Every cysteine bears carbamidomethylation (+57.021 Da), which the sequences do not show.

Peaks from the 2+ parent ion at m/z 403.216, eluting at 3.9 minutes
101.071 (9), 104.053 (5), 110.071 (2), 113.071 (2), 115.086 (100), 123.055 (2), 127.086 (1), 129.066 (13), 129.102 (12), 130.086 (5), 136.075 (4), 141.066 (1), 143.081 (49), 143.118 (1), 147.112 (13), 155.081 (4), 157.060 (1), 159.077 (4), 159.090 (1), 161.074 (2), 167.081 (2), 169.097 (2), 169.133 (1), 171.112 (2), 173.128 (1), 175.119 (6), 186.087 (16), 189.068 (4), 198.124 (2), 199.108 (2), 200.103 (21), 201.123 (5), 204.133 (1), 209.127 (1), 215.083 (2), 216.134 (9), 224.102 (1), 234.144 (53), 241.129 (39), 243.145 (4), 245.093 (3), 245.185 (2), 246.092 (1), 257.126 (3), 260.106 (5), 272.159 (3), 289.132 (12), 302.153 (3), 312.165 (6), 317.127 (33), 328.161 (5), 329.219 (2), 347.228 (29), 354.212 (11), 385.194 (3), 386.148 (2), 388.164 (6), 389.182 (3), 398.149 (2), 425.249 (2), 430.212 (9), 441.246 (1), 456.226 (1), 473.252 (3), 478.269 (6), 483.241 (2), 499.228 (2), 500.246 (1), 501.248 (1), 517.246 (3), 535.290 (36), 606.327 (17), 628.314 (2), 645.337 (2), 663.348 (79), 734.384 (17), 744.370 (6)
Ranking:
#1 AAGAGMISK, 99%
Mods: none
Chemical formula: C33H60N10O11S
Theoretical neutral mass: 804.4164 Da
Explained intensity: 77%
Bond coverage: 8 of 8
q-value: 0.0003
Fragment matches:
101.071 → AG-CO internal
104.053 → M immonium
115.086 → a2
129.066 → AG internal
129.102 → y1-H2O
130.086 → y1-NH3
143.081 → b2
147.112 → y1
161.074 → GM-CO internal
173.128 → IS-CO internal
186.087 → GAG internal
189.068 → GM internal
200.103 → b3
201.123 → IS internal
216.134 → y2-H2O
234.144 → y2
257.126 → AGAG internal
260.106 → AGM internal
302.153 → GMI internal
317.127 → GAGM internal
328.161 → b5
329.219 → y3-H2O
347.228 → y3
389.182 → GMIS internal
478.269 → y4
535.290 → y5
606.327 → y6
645.337 → y7-H2O
663.348 → y7
734.384 → y8

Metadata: Digestion enzyme: trypsin. Acquisition instrument: Orbitrap Fusion Lumos.